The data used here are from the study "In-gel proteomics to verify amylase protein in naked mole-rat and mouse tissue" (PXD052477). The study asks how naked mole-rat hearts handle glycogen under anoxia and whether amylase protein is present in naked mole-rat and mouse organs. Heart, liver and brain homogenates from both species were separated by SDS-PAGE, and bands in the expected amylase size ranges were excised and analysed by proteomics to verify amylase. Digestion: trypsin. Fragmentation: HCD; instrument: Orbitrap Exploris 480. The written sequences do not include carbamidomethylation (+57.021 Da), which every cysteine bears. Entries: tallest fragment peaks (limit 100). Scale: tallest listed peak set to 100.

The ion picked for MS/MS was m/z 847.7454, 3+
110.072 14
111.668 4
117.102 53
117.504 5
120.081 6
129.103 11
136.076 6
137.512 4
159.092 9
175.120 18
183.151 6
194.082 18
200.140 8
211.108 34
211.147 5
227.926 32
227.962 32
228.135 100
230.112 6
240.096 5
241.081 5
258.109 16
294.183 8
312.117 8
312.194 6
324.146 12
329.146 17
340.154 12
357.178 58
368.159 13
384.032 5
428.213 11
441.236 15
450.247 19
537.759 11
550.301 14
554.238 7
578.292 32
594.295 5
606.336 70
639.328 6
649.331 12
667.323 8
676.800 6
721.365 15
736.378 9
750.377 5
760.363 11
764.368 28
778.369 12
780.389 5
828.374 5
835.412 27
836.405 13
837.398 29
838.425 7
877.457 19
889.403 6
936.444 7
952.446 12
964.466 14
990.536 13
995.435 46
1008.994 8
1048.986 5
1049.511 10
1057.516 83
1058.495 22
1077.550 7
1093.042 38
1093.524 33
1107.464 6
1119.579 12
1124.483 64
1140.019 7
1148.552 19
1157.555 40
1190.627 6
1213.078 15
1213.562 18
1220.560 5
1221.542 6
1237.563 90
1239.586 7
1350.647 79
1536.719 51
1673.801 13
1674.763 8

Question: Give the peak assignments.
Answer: {"y(1) +R": 175.12, "y(3) +FQ": 450.25, "y(5) +GV": 606.34, "y(6) +D": 721.37, "y(7) +N": 835.41, "y(8) +C": 995.44, "y(9) +E": 1124.48, "y(10) +I": 1237.56, "y(11) +I": 1350.65, "y(12) +W": 1536.72, "y(13) +H": 1673.80, "y(13)++": 837.40, "y(15)++ +TE": 952.45, "y(16)++ +I": 1008.99, "y(17)++ +P": 1057.52, "y(18)++ +A": 1093.04, "y(19)++ +E": 1157.56, "b(2) +VQ": 228.14, "b(3) +E": 357.18, "b(4) +A": 428.21, "y(9)-NH3": 1107.46, "y(9)-NH3++": 554.24, "y(10)-NH3": 1220.56, "y(11)-NH3++": 667.32, "y(12)-NH3++": 760.36, "y(17)-NH3++": 1048.99, "y(19)-H2O++": 1148.55, "y(20)-NH3++": 1213.08, "b(2)-NH3": 211.11, "b(3)-NH3": 340.15, "a(2)": 200.14, "internal PI-CO": 183.15, "internal PI": 211.15, "internal QE-CO": 230.11, "internal QE": 258.11, "internal PIT-H2O": 294.18, "internal PIT": 312.19, "internal HW": 324.15, "internal QEA": 329.15, "internal TEH": 368.16, "internal PITE": 441.24, "internal PITEH": 578.29, "imm(H)": 110.07, "imm(F)": 120.08, "imm(W)": 159.09}

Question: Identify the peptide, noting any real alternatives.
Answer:
1) VQEAPITEHWIIECNDGVFQR: 99%

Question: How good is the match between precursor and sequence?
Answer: Calculated m/z 847.7445 implies an error of +1.0 ppm.

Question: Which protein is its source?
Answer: Guanidinoacetate N-methyltransferase (GAMT, A0A0P6JFQ4, Heterocephalus glaber), residues 78 to 98 (not unique: other genes encoding it, 1).